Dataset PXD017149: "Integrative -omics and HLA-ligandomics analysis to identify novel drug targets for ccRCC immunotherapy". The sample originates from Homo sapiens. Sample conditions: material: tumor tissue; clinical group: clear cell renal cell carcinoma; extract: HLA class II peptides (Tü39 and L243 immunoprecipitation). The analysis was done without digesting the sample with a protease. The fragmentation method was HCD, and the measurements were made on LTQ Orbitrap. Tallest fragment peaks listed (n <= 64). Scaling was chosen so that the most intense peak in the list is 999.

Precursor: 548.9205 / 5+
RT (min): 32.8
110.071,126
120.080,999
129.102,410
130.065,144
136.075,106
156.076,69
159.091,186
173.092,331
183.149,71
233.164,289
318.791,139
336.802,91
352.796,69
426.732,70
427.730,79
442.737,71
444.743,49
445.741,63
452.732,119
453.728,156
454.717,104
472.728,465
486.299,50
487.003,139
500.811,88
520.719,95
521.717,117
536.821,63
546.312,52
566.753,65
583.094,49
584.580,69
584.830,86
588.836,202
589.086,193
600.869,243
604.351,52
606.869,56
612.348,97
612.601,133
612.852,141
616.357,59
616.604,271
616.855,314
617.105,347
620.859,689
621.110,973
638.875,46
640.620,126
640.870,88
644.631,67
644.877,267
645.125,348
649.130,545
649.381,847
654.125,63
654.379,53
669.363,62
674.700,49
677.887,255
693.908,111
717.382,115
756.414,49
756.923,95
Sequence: FLSKRNPRQINWTVLYRRKHK
Assignment confidence: uncertain, 60%
What each peak is:
110.071,126 imm H
120.080,999 imm F
129.102,410 y1-H2O
130.065,144 unassigned
136.075,106 imm Y
156.076,69 unassigned
159.091,186 imm W
173.092,331 unassigned
183.149,71 unassigned
233.164,289 a2
318.791,139 unassigned
336.802,91 unassigned
352.796,69 unassigned
426.732,70 unassigned
427.730,79 unassigned
442.737,71 unassigned
444.743,49 unassigned
445.741,63 unassigned
452.732,119 unassigned
453.728,156 unassigned
454.717,104 unassigned
472.728,465 unassigned
486.299,50 unassigned
487.003,139 unassigned
500.811,88 y7++
520.719,95 unassigned
521.717,117 unassigned
536.821,63 unassigned
546.312,52 unassigned
566.753,65 unassigned
583.094,49 unassigned
584.580,69 unassigned
584.830,86 unassigned
588.836,202 unassigned
589.086,193 unassigned
600.869,243 y9++
604.351,52 unassigned
606.869,56 unassigned
612.348,97 b10-NH3++
612.601,133 unassigned
612.852,141 b10-NH3++ M+1
616.357,59 unassigned
616.604,271 unassigned
616.855,314 unassigned
617.105,347 unassigned
620.859,689 b10++
621.110,973 unassigned
638.875,46 unassigned
640.620,126 unassigned
640.870,88 unassigned
644.631,67 unassigned
644.877,267 unassigned
645.125,348 unassigned
649.130,545 unassigned
649.381,847 unassigned
654.125,63 unassigned
654.379,53 unassigned
669.363,62 unassigned
674.700,49 unassigned
677.887,255 b11++
693.908,111 y10++
717.382,115 unassigned
756.414,49 unassigned
756.923,95 unassigned